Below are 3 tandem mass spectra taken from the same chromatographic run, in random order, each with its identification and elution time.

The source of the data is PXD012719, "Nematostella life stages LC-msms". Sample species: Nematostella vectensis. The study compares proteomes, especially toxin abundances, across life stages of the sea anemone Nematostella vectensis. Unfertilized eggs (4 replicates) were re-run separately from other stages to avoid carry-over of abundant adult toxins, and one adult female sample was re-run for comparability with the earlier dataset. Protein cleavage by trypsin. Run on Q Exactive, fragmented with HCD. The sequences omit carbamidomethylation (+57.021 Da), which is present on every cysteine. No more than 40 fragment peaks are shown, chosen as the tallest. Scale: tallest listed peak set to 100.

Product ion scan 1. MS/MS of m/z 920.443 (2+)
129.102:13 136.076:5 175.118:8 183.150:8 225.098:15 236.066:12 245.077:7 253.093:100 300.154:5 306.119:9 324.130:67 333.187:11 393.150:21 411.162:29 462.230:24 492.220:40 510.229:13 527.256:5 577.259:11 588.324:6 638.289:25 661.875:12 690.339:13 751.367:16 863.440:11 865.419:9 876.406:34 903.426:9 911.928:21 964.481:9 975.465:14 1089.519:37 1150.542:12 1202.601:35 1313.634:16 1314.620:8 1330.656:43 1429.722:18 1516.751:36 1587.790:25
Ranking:
  DHASVQLNVGEIDETGR (99%)
Peak assignments:
mz,ion
175.118,y1
225.098,a2
245.077,internal-DE
253.093,b2
300.154,internal-GEI
306.119,b3-H2O
324.130,b3
333.187,y3
393.150,b4-H2O
411.162,b4
462.230,y4
492.220,b5-H2O
510.229,b5
577.259,y5
638.289,b6
690.339,y6
751.367,b7
865.419,b8
876.406,y8
911.928,precursor-NH3++
964.481,b9
975.465,y9
1089.519,y10
1150.542,b11
1202.601,y11
1313.634,y12-NH3
1330.656,y12
1429.722,y13
1516.751,y14
1587.790,y15
RT: 75.9 min

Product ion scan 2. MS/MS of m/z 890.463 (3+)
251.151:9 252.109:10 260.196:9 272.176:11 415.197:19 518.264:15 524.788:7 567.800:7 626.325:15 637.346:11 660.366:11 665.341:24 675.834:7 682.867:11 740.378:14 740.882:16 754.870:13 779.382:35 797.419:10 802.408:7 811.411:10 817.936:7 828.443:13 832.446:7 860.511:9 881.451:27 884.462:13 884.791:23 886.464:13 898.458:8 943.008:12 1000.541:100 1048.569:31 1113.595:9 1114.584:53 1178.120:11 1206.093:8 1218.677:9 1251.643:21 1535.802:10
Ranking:
  ADKENNILHVTDTGIGMTKEELIK (99%)
Peak assignments:
mz,ion
251.151,internal-LH
260.196,y2
518.264,b9++
524.788,y9++
567.800,b10++
660.366,y12++
675.834,b12++
754.870,b14++
802.408,b15-H2O++
811.411,b15++
817.936,y15++
828.443,y22+++
860.511,y7
884.462,precursor-H2O+++
884.791,precursor-NH3+++
886.464,y16++
898.458,b8
943.008,y17++
1048.569,y9
1113.595,y20++
1178.120,y21++
1218.677,y11
1535.802,y14
RT: 83.8 min

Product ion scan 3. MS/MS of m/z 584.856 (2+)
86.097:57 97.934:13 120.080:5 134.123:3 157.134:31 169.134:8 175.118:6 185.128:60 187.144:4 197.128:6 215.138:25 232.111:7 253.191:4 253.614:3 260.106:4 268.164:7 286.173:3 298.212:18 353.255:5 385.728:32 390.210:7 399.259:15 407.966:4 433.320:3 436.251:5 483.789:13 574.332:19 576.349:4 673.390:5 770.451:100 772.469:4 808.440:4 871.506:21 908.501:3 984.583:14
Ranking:
  ALLTPVAISAGR (99%)
Peak assignments:
mz,ion
86.097,immonium L/I
157.134,a2
169.134,internal-PV-CO
175.118,y1
185.128,b2
187.144,internal-LT-CO
197.128,internal-PV
215.138,internal-LT
268.164,internal-PVA
298.212,b3
385.728,y8++
390.210,y4
399.259,b4
436.251,y9++
483.789,y10-H2O++
574.332,y6
576.349,precursor-NH3++
673.390,y7
770.451,y8
871.506,y9
984.583,y10
RT: 83.5 min